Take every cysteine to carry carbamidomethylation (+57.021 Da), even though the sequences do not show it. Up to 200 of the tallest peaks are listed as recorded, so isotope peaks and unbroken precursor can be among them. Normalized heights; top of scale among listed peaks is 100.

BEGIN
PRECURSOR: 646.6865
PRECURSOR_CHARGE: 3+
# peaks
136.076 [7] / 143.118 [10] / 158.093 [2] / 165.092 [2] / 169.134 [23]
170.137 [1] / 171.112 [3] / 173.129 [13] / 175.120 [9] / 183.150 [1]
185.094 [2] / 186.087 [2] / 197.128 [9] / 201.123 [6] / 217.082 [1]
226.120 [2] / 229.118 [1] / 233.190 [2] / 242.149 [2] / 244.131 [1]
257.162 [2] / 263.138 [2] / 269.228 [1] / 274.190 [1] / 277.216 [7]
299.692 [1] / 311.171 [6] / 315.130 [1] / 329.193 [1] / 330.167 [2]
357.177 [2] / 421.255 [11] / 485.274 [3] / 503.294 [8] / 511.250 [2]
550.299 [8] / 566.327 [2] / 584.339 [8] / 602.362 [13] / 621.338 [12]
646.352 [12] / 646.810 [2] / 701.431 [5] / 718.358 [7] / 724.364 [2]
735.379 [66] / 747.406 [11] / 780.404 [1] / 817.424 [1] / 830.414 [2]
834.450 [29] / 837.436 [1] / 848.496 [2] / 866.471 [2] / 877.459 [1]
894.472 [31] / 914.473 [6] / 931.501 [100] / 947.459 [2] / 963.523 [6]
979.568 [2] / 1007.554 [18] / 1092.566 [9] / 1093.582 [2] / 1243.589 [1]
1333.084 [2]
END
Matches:
  GLADKVYFLPVNAEFVR: almost certain, 99%
Mods: none | Formula: C92H140N22O24 | Calculated monoisotopic mass: 1937.0411 Da | Explained intensity: 78% | Cleavages seen: 15 of 16 | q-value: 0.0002 | Observed mass: 1937.038 Da
Labelled peaks:
imm Y	136.08
a2	143.12
y1-NH3	158.09
PV-CO internal	169.13
PV-CO internal iso1	170.14
b2	171.11
y1	175.12
NA internal	186.09
PV internal	197.13
b3	242.15
DK internal	244.13
y2-NH3	257.16
VY internal	263.14
y2	274.19
y5^2+	311.17
NAE internal	315.13
b4	357.18
y3	421.26
b5	485.27
PVNAE internal	511.25
y4	550.30
b6-H2O	566.33
b6	584.34
y5	621.34
y6-NH3	718.36
y6	735.38
b7	747.41
y7-NH3	817.42
y7	834.45
b8-NH3	877.46
b8	894.47
y8-NH3	914.47
y8	931.50
a9	979.57
b9	1007.55

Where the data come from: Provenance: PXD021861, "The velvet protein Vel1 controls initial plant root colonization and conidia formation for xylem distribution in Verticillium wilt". Organism of origin: Verticillium dahliae JR2. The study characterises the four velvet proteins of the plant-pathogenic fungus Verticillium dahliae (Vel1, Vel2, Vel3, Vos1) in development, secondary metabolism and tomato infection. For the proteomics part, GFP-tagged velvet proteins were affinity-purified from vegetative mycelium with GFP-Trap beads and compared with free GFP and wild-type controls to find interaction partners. Recorded for this sample: strain: JR2; material: mycelium; medium: potato dextrose medium; time: 72 h growth; extract: GFP-Trap affinity pull-down. Protease used: trypsin. These spectra were measured on Q Exactive HF. Fragments with a clear isotope pattern were recalculated as singly charged ions.